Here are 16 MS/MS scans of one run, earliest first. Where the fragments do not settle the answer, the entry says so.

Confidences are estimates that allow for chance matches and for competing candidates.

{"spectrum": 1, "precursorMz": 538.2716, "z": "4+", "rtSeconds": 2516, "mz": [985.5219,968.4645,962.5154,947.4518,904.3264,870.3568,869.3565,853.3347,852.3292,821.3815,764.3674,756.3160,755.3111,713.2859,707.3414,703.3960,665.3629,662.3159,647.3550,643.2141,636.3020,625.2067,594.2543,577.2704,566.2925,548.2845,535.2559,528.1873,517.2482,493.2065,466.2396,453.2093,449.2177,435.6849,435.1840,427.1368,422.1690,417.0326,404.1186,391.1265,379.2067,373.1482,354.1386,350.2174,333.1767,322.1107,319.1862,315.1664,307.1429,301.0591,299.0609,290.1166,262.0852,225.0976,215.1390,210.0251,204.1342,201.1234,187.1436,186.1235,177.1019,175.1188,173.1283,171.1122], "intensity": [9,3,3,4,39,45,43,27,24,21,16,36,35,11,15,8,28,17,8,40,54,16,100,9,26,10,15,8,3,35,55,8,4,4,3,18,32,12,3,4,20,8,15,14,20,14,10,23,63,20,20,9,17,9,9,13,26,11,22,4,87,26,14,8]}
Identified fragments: 307.1429 = y2 +C[+57.0215]K | 422.1690 = y3 +D | 535.2559 = y4 +I | 636.3020 = y5 +T | 350.2174 = b3 +VLH | 566.2925 = b5 +SE | 665.3629 = b6 +V | 290.1166 = y2-NH3 | 517.2482 = y4-H2O | 947.4518 = y8-NH3 | 548.2845 = b5-H2O | 647.3550 = b6-H2O
Peptide matches:
#1 VLHSEVYNN[+0.9840]KQTVTIDC[+57.0215]K with an M+1 precursor | unlikely, 30%
#2 VLHSEVYN[+0.9840]NKQTVTIDC[+57.0215]K with an M+1 precursor | unlikely, 30%
#3 VLHSEVYNNKQ[+0.9840]TVTIDC[+57.0215]K with an M+1 precursor | unlikely, 15%
#4 VLHSEVYNNKQTVTIDC[+57.0215]K with an M+2 precursor | unlikely, 10%

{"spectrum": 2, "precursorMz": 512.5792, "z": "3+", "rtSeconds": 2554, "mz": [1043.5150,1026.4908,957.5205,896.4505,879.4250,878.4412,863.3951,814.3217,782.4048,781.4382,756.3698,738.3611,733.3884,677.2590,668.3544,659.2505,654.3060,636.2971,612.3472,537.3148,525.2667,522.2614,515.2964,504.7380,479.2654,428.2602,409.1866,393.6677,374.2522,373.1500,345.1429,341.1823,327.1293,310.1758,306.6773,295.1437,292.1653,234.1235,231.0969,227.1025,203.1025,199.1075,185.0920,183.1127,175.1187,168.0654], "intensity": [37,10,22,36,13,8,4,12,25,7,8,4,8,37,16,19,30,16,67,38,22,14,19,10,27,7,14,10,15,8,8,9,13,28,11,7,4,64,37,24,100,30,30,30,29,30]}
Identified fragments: 310.1758 = y2 +YK | 525.2667 = y4 +NT | 654.3060 = y5 +E | 782.4048 = y6 +K | 896.4505 = y7 +N | 1043.5150 = y8 +F | 522.2614 = y8++ | 231.0969 = b2 +TE | 345.1429 = b3 +N | 292.1653 = y2-H2O | 636.2971 = y5-H2O | 878.4412 = y7-H2O | 879.4250 = y7-NH3 | 1026.4908 = y8-NH3 | 327.1293 = b3-H2O | 203.1025 = a2 | 409.1866 = internal-NFF
Peptide matches:
#1 TENFFNKENTYK with an M+1 precursor | confident, 99%

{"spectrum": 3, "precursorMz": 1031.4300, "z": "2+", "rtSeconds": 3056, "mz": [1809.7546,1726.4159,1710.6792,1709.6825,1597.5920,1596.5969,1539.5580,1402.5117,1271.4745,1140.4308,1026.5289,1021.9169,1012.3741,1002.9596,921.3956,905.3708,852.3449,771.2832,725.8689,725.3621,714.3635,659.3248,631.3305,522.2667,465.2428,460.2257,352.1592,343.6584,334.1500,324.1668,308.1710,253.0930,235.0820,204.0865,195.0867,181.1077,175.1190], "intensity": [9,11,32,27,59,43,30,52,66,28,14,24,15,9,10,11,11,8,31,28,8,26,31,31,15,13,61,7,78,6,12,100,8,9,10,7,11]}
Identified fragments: 175.1190 = y1 +R | 460.2257 = y4 +GNN | 852.3449 = y7 +TC[+57.0215]M | 1012.3741 = y8 +C[+57.0215] | 1140.4308 = y9 +Q | 1271.4745 = y10 +M | 1402.5117 = y11 +M | 1539.5580 = y12 +H | 1596.5969 = y13 +G | 1709.6825 = y14 +L | 253.0930 = b2 +HD | 352.1592 = b3 +V | 465.2428 = b4 +L | 522.2667 = b5 +G | 659.3248 = b6 +H | 235.0820 = b2-H2O | 334.1500 = b3-H2O | 324.1668 = a3 | 631.3305 = a6 | 1021.9169 = precursor-H2O++ | 195.0867 = internal-GH | 308.1710 = internal-LGH | 1597.5920 = y13 13C | 1710.6792 = y14 13C
Peptide matches:
#1 HDVLGHMMQC[+57.0215]TC[+57.0215]MGNNR with an M+1 precursor | probable, 90%

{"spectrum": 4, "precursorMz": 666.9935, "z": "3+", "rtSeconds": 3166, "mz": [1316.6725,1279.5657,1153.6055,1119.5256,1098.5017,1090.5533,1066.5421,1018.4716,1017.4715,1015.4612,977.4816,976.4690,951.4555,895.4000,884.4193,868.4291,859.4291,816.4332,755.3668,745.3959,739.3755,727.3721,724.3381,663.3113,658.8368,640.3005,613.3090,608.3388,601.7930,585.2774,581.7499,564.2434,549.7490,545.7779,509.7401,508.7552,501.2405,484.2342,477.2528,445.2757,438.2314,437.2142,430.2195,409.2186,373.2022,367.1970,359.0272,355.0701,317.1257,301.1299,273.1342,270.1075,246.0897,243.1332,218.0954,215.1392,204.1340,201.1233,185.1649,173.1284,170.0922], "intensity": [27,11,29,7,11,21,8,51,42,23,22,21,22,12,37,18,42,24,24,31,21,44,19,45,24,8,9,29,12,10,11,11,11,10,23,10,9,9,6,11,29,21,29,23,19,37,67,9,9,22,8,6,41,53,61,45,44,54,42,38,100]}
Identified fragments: 204.1340 = y2 +GK | 367.1970 = y3 +Y | 438.2314 = y4 +A | 608.3388 = y6 +GI | 745.3959 = y7 +H | 373.2022 = y7++ | 816.4332 = y8 +A | 477.2528 = y9++ +H | 1153.6055 = y11 +SL | 1316.6725 = y12 +Y | 658.8368 = y12++ | 727.3721 = y13++ +H | 246.0897 = b2 +NM | 317.1257 = b3 +A | 868.4291 = y16-NH3++ | 218.0954 = a2 | 409.2186 = internal-SLHA | 437.2142 = internal-ADLH | 501.2405 = internal-LHYS
Peptide matches:
#1 NMADLHYSLHAHGIAYGK with an M+1 precursor | confident, 99%

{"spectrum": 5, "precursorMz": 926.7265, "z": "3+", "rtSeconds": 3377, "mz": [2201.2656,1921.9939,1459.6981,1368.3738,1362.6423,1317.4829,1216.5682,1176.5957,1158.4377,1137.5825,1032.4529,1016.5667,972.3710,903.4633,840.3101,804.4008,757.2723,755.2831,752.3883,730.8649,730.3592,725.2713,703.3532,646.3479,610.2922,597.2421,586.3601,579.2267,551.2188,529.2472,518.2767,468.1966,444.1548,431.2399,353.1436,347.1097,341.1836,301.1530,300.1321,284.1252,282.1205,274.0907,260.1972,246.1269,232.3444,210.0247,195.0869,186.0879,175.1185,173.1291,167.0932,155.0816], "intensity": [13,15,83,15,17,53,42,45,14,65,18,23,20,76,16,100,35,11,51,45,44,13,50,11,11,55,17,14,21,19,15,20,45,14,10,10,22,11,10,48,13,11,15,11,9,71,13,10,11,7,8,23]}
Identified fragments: 431.2399 = y3 +HFK | 518.2767 = y4 +S | 703.3532 = y6 +GQ | 804.4008 = y7 +T | 903.4633 = y8 +V | 1016.5667 = y9 +L | 1176.5957 = y10 +C[+57.0215] | 1362.6423 = y12 +GE | 1459.6981 = y13 +P | 730.3592 = y13++ | 195.0869 = b2 +HG | 282.1205 = b3 +S | 468.1966 = b4 +W | 597.2421 = b5 +E | 757.2723 = b6 +C[+57.0215] | 972.3710 = b8 +TN | 579.2267 = b10++ +QG | 1317.4829 = b11 +C[+57.0215] | 840.3101 = b7-H2O | 167.0932 = a2 | 155.0816 = internal-PG | 186.0879 = internal-QG | 284.1252 = internal-PGE | 300.1321 = internal-NQG | 444.1548 = internal-C[+57.0215]PGE | 730.8649 = y13++ 13C
Peptide matches:
#1 HGSWEC[+57.0215]TNQGC[+57.0215]PGEC[+57.0215]LVTGQSHFK with an M+2 precursor | confident, 98%

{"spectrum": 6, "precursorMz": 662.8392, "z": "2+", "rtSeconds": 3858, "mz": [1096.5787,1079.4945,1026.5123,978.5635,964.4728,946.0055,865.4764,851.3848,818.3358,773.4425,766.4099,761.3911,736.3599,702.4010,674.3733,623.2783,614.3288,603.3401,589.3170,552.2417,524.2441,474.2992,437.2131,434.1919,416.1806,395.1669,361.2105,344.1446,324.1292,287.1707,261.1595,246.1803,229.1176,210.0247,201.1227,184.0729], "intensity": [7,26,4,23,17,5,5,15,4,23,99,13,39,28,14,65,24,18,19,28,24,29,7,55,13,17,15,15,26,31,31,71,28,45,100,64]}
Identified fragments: 246.1803 = y2 +VK | 361.2105 = y3 +D | 589.3170 = y5 +LN[+0.9840] | 702.4010 = y6 +I | 773.4425 = y7 +A | 229.1176 = b2 +DI | 552.2417 = b5 +ADH | 623.2783 = b6 +A | 736.3599 = b7 +I | 964.4728 = b9 +LN[+0.9840] | 1079.4945 = b10 +D | 201.1227 = a2 | 524.2441 = a5 | 324.1292 = internal-ADH | 344.1446 = internal-LN[+0.9840]D | 395.1669 = internal-ADHA | 437.2131 = internal-IADH
Peptide matches:
#1 DIADHAILN[+0.9840]DVK | confident, 98%

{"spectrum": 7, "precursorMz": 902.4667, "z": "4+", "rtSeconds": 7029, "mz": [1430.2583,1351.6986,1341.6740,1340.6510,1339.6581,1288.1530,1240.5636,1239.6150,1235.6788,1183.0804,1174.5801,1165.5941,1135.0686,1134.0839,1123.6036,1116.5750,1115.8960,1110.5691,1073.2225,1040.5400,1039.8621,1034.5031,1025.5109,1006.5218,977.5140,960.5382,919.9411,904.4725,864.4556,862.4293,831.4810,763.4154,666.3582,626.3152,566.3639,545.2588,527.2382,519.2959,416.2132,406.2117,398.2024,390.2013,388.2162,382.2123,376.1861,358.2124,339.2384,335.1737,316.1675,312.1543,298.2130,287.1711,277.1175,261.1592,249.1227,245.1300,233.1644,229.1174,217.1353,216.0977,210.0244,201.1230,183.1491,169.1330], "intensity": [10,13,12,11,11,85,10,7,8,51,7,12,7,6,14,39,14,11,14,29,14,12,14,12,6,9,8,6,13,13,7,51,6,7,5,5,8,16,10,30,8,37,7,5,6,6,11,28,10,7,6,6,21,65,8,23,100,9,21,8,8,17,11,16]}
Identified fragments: none
Peptide matches: none found

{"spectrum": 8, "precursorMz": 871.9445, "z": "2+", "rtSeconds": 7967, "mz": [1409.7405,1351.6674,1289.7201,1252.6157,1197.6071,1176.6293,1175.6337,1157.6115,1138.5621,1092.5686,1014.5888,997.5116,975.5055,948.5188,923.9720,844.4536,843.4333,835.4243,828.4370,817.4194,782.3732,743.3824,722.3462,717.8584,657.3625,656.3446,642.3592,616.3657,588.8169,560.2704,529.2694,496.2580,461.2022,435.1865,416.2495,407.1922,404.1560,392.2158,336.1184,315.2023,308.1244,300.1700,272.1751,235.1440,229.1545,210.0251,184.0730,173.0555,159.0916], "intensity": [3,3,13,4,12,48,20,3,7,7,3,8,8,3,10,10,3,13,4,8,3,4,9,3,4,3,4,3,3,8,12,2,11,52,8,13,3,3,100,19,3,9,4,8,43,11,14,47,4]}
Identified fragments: 229.1545 = y2 +PL | 392.2158 = y3 +Y | 722.3462 = b7 | 835.4243 = b8 +I | 948.5188 = b9 +I | 1092.5686 = b11 +SG | 1351.6674 = b13 +MQ | 817.4194 = b8-H2O
Peptide matches:
#1 DHTSPLAIISGMQYPL | probable, 85%
#2 another sequence or form | unlikely, 15%

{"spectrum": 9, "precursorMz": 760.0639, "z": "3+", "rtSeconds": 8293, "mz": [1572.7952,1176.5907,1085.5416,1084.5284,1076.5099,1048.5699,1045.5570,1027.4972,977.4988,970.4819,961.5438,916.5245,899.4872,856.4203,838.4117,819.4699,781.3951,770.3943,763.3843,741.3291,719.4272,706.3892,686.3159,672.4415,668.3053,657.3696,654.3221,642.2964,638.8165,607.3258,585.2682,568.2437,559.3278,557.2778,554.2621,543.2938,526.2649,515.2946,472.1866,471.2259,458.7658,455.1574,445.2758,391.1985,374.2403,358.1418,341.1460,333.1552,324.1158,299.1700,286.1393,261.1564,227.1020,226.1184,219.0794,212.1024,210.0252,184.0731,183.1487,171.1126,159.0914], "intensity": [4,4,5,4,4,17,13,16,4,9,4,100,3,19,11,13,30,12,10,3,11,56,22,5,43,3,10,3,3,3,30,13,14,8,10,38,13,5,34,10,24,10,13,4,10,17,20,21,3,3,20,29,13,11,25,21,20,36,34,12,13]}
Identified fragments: none
Peptide matches: unknown

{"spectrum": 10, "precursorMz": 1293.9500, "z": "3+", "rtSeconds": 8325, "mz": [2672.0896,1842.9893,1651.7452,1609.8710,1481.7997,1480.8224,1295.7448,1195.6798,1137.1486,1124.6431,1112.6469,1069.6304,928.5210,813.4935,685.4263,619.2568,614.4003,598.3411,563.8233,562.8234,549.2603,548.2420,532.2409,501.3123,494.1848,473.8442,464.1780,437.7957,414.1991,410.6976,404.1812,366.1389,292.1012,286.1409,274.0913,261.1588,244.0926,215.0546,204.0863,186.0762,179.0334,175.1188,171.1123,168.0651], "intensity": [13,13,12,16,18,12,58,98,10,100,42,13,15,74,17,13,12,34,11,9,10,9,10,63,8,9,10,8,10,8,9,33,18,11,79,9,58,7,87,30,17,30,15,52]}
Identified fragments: 175.1188 = y1 +R | 501.3123 = y4 +PTK | 614.4003 = y5 +L | 685.4263 = y6 +A | 813.4935 = y7 +Q | 928.5210 = y8 +D | 1124.6431 = y10 +PV | 562.8234 = y10++ | 1195.6798 = y11 +A | 598.3411 = y11++ | 1480.8224 = y13 +WV | 171.1123 = b2 +GI | 286.1409 = b3 +D | 414.1991 = b4 +Q | 244.0926 = internal-DQ | 261.1588 = internal-FL | 494.1848 = internal-DQYS
Peptide matches:
#1 GIDQYSYDGDDFLAFDDVTMQWVAPVDQALPTKR with an M+3 precursor | possible, 60%
#2 GIDQYSYDGDDFLAFDDVTMQ[+0.9840]WVAPVDQALPTKR with an M+2 precursor | unlikely, 30%

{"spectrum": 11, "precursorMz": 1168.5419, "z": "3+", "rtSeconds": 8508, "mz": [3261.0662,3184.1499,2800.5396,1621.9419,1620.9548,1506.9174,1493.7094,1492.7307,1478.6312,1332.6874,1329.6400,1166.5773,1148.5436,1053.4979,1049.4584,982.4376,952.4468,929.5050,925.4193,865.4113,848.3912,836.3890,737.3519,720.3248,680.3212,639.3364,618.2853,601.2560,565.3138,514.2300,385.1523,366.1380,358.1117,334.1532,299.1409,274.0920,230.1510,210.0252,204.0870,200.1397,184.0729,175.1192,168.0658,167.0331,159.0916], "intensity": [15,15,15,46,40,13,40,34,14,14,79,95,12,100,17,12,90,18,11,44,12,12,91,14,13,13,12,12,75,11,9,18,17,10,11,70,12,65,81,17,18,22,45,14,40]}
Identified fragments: 175.1192 = y1 +R | 565.3138 = y4 +YNL | 737.3519 = y6 +GD | 865.4113 = y7 +Q | 952.4468 = y8 +S | 1053.4979 = y9 +T | 1166.5773 = y10 +L | 1329.6400 = y11 +Y | 1492.7307 = y12 +Y | 618.2853 = b6 | 1049.4584 = b11 | 720.3248 = y6-NH3 | 848.3912 = y7-NH3 | 601.2560 = b6-NH3 | 1478.6312 = b14-NH3 | 334.1532 = internal-FW | 159.0916 = imm. W
Peptide matches:
#1 GFGDLQSASGEFWLGNDNLYYLTSQGDYNLR with an M+3 precursor | likely, 80%
#2 GFGDLQSASGEFWLGNDN[+0.9840]LYYLTSQGDYNLR with an M+2 precursor | unlikely, 5%
#3 another sequence or form | unlikely, 15%

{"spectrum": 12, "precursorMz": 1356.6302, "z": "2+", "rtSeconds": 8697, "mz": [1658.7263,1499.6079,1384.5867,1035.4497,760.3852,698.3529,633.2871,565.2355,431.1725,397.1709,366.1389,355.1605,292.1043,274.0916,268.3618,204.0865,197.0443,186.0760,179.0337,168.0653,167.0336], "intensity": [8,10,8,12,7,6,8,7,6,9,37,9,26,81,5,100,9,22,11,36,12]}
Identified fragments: 633.2871 = y5 | 1035.4497 = y8 +LC[+57.0215]E | 1384.5867 = y11 +SFD | 1499.6079 = y12 +D
Peptide matches:
#1 IVPSPDWFLGVDSFDLC[+57.0215]EGDQWK with an M+2 precursor | possible, 60%
#2 another sequence or form | possible, 40%

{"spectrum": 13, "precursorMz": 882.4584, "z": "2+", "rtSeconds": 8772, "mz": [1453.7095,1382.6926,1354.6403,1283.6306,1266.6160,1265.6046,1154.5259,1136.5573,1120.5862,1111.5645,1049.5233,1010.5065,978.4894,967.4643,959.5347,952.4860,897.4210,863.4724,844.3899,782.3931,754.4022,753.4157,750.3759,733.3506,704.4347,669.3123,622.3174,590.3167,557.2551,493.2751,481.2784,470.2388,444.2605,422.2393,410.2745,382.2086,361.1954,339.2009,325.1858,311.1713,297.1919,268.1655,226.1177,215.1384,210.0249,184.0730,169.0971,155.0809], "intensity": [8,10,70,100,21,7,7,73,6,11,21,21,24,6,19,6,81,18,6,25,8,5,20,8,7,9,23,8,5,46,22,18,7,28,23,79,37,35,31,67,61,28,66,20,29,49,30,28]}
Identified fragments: 422.2393 = y3 +FQK | 493.2751 = y4 +A | 622.3174 = y5 +E | 750.3759 = y6 +Q | 978.4894 = y8 +DI | 1049.5233 = y9 +A | 1136.5573 = y10 +S | 1283.6306 = y11 +F | 1382.6926 = y12 +V | 311.1713 = b3 +[+43.0058]-LGP | 382.2086 = b4 +A | 481.2784 = b5 +V | 733.3506 = y6-NH3 | 1265.6046 = y11-H2O | 155.0809 = internal-GP | 169.0971 = internal-PA | 226.1177 = internal-GPA | 268.1655 = internal-PAV | 325.1858 = internal-GPAV
Peptide matches:
#1 [+43.0058]-LGPAVFSADIQEAFQK | probable, 85%
#2 another sequence or form | unlikely, 15%

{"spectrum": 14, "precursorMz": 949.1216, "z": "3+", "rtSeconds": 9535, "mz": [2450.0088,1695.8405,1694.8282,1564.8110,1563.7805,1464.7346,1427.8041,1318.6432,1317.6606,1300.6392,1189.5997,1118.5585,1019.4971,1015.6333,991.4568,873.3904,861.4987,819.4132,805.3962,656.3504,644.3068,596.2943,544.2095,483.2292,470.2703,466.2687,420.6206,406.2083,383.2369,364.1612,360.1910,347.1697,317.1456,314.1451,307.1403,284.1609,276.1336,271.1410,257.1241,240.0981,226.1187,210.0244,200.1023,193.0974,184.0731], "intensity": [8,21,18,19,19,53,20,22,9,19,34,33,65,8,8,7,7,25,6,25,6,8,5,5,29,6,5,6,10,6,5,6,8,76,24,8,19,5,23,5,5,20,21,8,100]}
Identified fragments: 383.2369 = y3 +HVK | 470.2703 = y4 +S | 656.3504 = y5 +W | 819.4132 = y6 +Y | 1019.4971 = y8 +AE | 1118.5585 = y9 +V | 1189.5997 = y10 +A | 1317.6606 = y11 +Q | 1464.7346 = y12 +F | 1563.7805 = y13 +V | 1694.8282 = y14 +M | 200.1023 = b2 +[+43.0058]-VG | 257.1241 = b3 +G | 314.1451 = b4 +G | 1300.6392 = y11-NH3 | 276.1336 = internal-FQ | 317.1456 = internal-STQ | 347.1697 = internal-FQA | 1695.8405 = y14 13C
Peptide matches:
#1 [+43.0058]-VGGGYGSTQSTIMVFQAVAEYWSHVK | probable, 90%

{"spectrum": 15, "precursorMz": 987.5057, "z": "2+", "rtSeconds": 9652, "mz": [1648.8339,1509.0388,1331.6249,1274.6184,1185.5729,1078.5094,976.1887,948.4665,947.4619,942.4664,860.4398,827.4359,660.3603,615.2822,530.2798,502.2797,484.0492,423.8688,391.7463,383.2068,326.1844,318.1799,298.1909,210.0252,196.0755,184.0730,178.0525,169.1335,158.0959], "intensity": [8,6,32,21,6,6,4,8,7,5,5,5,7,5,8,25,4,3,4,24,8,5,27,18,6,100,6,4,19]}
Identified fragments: 660.3603 = y6 | 860.4398 = y8 +AE | 947.4619 = y9 +S | 1078.5094 = y10 +M | 1274.6184 = y12 +PV | 1331.6249 = y13 +G | 1648.8339 = y16 +GFL | 326.1844 = b2 +[+26.0157]-WL | 383.2068 = b3 +G | 530.2798 = b4 +F | 298.1909 = a2 | 502.2797 = a4 | 318.1799 = internal-LGF | 615.2822 = internal-PVMSAE | 948.4665 = y9 13C
Peptide matches:
#1 [+26.0157]-WLGFLGPVMSAEEGDVIK | probable, 85%
#2 another sequence or form | unlikely, 15%

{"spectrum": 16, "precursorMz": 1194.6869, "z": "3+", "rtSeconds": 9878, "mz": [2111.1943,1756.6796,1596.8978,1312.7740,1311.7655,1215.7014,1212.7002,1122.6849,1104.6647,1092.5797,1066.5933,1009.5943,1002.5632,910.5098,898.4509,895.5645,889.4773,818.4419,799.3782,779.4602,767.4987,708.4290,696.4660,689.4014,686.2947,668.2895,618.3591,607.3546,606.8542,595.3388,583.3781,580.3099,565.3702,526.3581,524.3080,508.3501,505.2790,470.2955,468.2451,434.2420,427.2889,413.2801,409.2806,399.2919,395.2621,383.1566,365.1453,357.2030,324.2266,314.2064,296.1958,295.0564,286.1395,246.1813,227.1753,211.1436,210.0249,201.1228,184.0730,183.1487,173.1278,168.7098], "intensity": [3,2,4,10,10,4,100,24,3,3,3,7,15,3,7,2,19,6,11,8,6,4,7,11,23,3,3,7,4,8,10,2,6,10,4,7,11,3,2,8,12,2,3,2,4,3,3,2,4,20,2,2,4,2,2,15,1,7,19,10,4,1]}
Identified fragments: none
Peptide matches: none found

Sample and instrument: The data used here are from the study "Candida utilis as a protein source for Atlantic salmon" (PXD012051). Sample species: Salmo salar. Recorded for this sample: material: blood plasma. The digesting enzyme was trypsin. Acquired on Q Exactive.